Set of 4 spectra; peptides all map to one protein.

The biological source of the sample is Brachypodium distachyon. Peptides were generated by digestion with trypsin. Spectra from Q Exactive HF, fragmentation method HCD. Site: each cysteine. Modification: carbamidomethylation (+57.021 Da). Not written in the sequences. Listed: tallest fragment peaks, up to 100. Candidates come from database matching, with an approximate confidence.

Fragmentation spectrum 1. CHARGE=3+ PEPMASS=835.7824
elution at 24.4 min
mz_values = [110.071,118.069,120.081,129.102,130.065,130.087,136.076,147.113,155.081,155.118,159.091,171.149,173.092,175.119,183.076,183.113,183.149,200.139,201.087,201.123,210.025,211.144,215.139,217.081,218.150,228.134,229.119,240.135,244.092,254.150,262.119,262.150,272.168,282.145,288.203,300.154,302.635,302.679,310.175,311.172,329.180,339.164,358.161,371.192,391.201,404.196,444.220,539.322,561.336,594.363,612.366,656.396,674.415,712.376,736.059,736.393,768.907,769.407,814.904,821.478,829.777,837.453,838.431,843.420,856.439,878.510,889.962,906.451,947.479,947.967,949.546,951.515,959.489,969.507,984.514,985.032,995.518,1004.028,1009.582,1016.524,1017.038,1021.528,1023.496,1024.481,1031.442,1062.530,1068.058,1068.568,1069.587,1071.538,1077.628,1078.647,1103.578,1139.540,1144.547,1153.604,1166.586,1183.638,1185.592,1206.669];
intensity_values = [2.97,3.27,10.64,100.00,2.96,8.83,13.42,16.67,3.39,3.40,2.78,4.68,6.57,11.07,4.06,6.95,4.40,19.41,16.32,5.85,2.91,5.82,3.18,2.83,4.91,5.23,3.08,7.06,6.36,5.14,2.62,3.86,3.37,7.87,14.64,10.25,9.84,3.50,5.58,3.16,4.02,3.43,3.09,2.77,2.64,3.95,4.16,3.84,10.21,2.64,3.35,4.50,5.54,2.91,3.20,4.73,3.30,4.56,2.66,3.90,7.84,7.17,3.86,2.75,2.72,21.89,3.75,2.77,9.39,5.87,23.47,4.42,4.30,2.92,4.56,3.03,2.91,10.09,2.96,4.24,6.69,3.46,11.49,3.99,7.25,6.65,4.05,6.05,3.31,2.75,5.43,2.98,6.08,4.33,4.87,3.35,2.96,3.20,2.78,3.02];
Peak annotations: y1 (175.119); y2 (262.150); y5 (561.336); y6 (674.415); y7 (821.478); y8 (878.510); y9 (949.546); y10 (1077.628); y10^2 (539.322); y11 (1206.669); y14^2 (768.907); y16^2 (889.962); y17^2 (947.479); y18^2 (1004.028); y19^2 (1068.058); y20^2 (1103.578); y20^3 (736.059); b2 (201.087); b3 (300.154); b4 (371.192); b6 (612.366); b8 (856.439); b9 (969.507); b11 (1185.592); b19^2 (1016.524); y5-H2O^2 (272.168); y6-H2O (656.396); y18-NH3^2 (995.518); b2-H2O (183.076); b3-H2O (282.145); b6-H2O (594.363); b8-H2O (838.431); b9-H2O (951.515); a2 (173.092); p-H2O^3 (829.777); internal EKA-H2O (311.172); internal EKA (329.180); internal LDE (358.161); imm F (120.081); y20^3 iso1 (736.393); y14^2 iso1 (769.407); y19^2 iso1 (1068.568)
Candidate: EAVAKLDEISENEKAGFISLVSR
P(correct): 99%

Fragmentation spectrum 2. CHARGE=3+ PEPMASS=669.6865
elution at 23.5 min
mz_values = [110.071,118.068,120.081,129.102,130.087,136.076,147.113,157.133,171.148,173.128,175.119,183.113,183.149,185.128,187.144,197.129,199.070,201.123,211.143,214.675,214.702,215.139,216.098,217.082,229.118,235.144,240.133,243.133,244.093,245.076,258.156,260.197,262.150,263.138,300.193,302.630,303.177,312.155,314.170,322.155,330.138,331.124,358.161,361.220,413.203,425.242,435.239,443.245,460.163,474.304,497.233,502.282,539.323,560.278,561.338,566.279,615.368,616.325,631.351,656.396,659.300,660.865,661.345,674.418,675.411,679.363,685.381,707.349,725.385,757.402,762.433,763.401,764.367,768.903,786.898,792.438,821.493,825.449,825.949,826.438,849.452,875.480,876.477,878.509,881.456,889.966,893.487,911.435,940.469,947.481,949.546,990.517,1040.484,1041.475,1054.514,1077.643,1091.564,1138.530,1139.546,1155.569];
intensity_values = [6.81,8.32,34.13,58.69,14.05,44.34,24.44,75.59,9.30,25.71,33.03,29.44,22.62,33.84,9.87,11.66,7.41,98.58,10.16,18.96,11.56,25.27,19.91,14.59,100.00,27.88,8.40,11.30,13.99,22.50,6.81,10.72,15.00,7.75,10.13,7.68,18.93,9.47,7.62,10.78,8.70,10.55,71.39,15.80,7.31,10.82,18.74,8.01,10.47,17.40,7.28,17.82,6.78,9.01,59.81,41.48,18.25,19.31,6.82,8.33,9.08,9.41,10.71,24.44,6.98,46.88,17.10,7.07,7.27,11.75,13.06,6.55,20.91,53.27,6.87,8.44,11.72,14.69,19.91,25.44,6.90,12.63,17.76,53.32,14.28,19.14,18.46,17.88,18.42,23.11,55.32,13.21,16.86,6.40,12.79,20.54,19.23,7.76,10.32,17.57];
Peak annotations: y1 (175.119); y2 (262.150); y3 (361.220); y4 (474.304); y5 (561.338); y6 (674.418); y7 (821.493); y8 (878.509); y9 (949.546); y10 (1077.643); y10^2 (539.323); y12^2 (660.865); y13^2 (725.385); y14^2 (768.903); y15^2 (825.449); y16^2 (889.966); y17^2 (947.481); b2 (229.118); b3 (358.161); y16-NH3^2 (881.456); b9-H2O (1040.484); b9-NH3 (1041.475); a2 (201.123); internal SLV (300.193); internal SEN (331.124); imm F (120.081); y15^2 iso1 (825.949)
Candidate: LDEISENEKAGFISLVSR
P(correct): 99%

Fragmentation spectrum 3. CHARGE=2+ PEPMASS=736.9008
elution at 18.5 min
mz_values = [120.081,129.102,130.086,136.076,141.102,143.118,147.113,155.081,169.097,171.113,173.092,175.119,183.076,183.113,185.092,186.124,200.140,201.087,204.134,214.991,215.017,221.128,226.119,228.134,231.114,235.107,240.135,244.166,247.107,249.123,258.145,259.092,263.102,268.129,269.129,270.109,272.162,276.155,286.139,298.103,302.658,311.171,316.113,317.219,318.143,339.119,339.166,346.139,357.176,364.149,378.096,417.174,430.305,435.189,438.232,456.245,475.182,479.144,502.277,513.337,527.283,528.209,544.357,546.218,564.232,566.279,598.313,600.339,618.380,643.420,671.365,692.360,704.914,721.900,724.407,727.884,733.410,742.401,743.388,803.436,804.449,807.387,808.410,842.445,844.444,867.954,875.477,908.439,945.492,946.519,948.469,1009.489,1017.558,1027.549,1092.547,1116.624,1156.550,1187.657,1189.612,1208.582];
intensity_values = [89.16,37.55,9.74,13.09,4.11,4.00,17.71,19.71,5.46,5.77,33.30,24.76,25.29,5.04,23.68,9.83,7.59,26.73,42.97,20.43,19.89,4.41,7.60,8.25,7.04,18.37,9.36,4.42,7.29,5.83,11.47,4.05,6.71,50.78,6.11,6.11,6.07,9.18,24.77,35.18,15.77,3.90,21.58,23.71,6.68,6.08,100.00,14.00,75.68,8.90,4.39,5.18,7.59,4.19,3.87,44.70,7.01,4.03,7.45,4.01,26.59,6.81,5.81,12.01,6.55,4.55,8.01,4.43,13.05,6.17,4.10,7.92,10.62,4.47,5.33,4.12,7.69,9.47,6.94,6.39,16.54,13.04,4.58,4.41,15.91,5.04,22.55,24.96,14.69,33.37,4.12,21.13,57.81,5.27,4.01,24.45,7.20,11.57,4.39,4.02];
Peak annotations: y1 (147.113); y2 (276.155); y5 (618.380); y6 (733.410); y7 (804.449); y8 (875.477); y9 (946.519); y10 (1017.558); y11 (1116.624); y12 (1187.657); b2 (185.092); b3 (286.139); b4 (357.176); b5 (456.245); b6 (527.283); b7 (598.313); y1-H2O (129.102); y1-NH3 (130.086); y14-H2O^2 (671.365); b3-H2O (268.129); b4-H2O (339.166); b5-H2O (438.232); a3 (258.145); internal TAV (272.162)
Candidate: (+42.01)-AATAVAAAADTKIEK
P(correct): 99%
Further peaks fit a co-eluting peptide: EADFTTDDM(+15.99)ILGK, 2+, precursor 736.34. Ions: b2 (201.087); y2 (204.134); b3 (316.113); y3 (317.219); y4 (430.305); b5 (564.232); y6 (692.360); y7 (807.387); y8 (908.439); y9 (1009.489); y10 (1156.550)

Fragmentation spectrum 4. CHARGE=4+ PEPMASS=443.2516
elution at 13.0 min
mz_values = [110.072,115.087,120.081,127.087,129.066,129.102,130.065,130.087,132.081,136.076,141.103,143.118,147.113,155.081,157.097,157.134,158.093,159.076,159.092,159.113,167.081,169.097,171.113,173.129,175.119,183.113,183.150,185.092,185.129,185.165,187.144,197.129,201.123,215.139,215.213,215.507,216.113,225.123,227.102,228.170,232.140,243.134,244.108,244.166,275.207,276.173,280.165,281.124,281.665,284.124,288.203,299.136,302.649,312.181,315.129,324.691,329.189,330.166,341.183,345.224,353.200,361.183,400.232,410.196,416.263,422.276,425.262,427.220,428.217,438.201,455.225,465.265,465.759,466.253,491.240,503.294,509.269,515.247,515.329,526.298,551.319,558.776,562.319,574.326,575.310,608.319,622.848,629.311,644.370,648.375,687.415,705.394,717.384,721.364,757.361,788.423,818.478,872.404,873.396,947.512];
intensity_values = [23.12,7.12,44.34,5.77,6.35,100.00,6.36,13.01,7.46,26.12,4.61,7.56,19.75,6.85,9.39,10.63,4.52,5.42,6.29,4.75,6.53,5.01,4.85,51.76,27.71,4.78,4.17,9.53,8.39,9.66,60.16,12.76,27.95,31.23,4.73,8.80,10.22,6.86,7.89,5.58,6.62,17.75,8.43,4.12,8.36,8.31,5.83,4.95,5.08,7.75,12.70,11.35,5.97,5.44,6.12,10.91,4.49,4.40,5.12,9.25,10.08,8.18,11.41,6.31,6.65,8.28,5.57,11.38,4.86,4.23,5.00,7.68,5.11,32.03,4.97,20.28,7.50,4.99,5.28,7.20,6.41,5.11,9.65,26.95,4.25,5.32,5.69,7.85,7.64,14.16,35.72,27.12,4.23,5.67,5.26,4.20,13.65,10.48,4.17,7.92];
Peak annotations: y1 (147.113); y2 (275.207); y3 (422.276); y4 (551.319); y5 (648.375); y5^2 (324.691); y6 (705.394); y6^2 (353.200); y7 (818.478); y8 (947.512); y10^2 (574.326); y11^2 (622.848); b2 (228.170); b5 (526.298); b6^2 (312.181); y1-H2O (129.102); y1-NH3 (130.087); b5-NH3 (509.269); internal PSN-H2O (281.124); internal GPE (284.124); internal PSN (299.136); internal SIE (330.166); internal PSIE (427.220); imm F (120.081)
Candidate: VKPSNPSIELGPEFKK
P(correct): 99%

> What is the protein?
UTP--glucose-1-phosphate uridylyltransferase (LOC100830469, I1ISL8).

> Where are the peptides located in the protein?
AATAVAAAADTKIEK (2-16), EAVAKLDEISENEKAGFISLVSR (19-41), LDEISENEKAGFISLVSR (24-41), VKPSNPSIELGPEFKK (393-408).

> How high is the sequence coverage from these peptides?
11% coverage, from 54 of 475 residues.